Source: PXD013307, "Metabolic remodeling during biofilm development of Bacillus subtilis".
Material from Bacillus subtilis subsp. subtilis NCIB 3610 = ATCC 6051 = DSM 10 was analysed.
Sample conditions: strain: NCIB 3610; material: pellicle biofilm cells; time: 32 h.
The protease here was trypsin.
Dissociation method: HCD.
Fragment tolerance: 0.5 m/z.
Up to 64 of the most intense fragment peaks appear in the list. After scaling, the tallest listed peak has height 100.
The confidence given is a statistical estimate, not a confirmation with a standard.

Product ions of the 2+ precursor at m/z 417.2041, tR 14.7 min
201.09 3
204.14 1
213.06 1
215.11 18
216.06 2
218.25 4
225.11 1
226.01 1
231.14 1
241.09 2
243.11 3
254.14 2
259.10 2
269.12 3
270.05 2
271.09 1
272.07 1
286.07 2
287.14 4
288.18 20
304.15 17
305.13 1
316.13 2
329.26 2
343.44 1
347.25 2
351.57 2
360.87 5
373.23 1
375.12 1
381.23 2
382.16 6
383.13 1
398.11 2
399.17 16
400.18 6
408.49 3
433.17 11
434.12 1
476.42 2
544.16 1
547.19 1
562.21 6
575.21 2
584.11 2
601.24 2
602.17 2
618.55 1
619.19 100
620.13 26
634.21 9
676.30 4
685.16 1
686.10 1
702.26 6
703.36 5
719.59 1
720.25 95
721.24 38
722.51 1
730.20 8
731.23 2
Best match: ITGEEER - very high, 99%
PTMs: none
Theoretical neutral mass: 832.3927 Da
Mass error: +1.2 ppm
Explained intensity: 69%
Backbone bonds with an ion: 5 of 6
Observed mass: 832.394 Da
Peaks accounted for:
201.09 3 ?
204.14 1 ?
213.06 1 ?
215.11 18 b2+
216.06 2 ?
218.25 4 ?
225.11 1 ?
226.01 1 ?
231.14 1 ?
241.09 2 ?
243.11 3 ?
254.14 2 ?
259.10 2 ?
269.12 3 ?
270.05 2 ?
271.09 1 ?
272.07 1 ?
286.07 2 ?
287.14 4 y2-NH3+
288.18 20 ?
304.15 17 y2+
305.13 1 ?
316.13 2 ?
329.26 2 ?
343.44 1 ?
347.25 2 ?
351.57 2 ?
360.87 5 ?
373.23 1 ?
375.12 1 ?
381.23 2 ?
382.16 6 ?
383.13 1 ?
398.11 2 ?
399.17 16 ?
400.18 6 ?
408.49 3 ?
433.17 11 y3+
434.12 1 y3+ 13C
476.42 2 ?
544.16 1 ?
547.19 1 ?
562.21 6 y4+
575.21 2 ?
584.11 2 ?
601.24 2 ?
602.17 2 y5-NH3+
618.55 1 ?
619.19 100 y5+
620.13 26 y5+ 13C
634.21 9 ?
676.30 4 ?
685.16 1 ?
686.10 1 ?
702.26 6 y6-H2O+
703.36 5 ?
719.59 1 ?
720.25 95 y6+
721.24 38 y6+ 13C
722.51 1 ?
730.20 8 ?
731.23 2 ?